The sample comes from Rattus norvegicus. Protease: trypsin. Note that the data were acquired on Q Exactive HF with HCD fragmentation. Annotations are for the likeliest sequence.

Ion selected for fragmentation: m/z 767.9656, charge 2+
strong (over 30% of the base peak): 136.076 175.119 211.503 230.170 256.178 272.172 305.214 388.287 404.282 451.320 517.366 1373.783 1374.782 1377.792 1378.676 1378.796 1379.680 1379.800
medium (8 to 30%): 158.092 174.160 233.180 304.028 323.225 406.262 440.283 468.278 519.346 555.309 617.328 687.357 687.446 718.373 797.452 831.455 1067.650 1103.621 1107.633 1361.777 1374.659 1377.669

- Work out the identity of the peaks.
  y1 +R at 175.119, y2 +P at 272.172, y6 at 1067.650, b1 +[TMTpro]-Y at 468.278, b2 +S at 555.309, b3 +Y at 718.373, b4 +L at 831.455, y1-NH3 at 158.092, y3-NH3 at 687.446, a1 at 440.283, imm. Y at 136.076, whole tag at 305.214

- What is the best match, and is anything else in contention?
  [TMTpro]-YSYLK[TMTpro]PR
ID confidence: near certain, 99%
Close rivals: n/a

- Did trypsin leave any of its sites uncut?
  It has none.

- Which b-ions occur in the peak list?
  b1, b2, b3 and b4.

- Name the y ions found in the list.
  y1, y2 and y6.